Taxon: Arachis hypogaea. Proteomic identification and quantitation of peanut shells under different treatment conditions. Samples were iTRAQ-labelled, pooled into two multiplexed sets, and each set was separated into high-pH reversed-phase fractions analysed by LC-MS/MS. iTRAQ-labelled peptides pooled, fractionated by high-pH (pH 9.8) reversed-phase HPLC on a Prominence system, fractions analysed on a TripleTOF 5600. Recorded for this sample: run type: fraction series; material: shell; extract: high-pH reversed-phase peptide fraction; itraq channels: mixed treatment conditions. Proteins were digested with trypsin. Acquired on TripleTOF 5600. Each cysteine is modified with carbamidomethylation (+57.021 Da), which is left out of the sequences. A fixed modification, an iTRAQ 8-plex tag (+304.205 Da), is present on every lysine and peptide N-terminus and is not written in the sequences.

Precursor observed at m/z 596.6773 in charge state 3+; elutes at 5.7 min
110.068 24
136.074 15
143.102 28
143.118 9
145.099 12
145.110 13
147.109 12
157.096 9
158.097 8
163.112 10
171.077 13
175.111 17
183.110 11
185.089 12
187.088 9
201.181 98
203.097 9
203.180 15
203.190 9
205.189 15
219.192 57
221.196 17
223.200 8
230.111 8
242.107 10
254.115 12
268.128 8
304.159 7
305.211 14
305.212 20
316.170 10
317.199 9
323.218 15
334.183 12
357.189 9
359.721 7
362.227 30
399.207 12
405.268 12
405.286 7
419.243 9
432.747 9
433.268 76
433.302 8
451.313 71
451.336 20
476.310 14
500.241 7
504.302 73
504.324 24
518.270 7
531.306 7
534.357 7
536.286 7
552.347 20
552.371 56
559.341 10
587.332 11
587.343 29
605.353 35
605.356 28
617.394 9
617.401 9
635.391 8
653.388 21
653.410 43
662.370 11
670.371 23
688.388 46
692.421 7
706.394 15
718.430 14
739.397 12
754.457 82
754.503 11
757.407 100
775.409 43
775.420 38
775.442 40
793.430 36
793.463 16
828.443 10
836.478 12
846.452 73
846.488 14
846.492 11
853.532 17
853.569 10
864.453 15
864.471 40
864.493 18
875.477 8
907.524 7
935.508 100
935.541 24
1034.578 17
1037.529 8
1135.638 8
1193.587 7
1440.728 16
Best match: GAATTSAAVTTTK
Confidence in the match: 99%
PTMs: only the fixed ones
Chemical formula: C62[13C]14H134N20[15N]2O26
Calculated monoisotopic mass: 1787.0250 Da
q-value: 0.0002
Source protein: Phospho-2-dehydro-3-deoxyheptonate aldolase (Ahy_A10g050330, A0A445B935)
Taxon: Arachis hypogaea
Neutral mass: 1787.010 Da
Residues whose order the peaks leave open: none
Peak labels: 451.313 y(1); 552.371 y(2); 653.410 y(3); 754.457 y(4); 853.532 y(5); 362.227 b(1); 433.268 b(2); 504.302 b(3); 605.356 b(4); 706.394 b(5); 793.430 b(6); 864.471 b(7); 935.508 b(8); 1034.578 b(9); 1135.638 b(10); 534.357 y(2)-H2O; 635.391 y(3)-H2O; 907.524 y(6)-NH3; 587.343 b(4)-H2O; 688.388 b(5)-H2O; 775.420 b(6)-H2O; 846.452 b(7)-H2O; 405.268 a(2); 476.310 a(3); 836.478 a(7); 230.111 int(SAA); 305.211 cleaved tag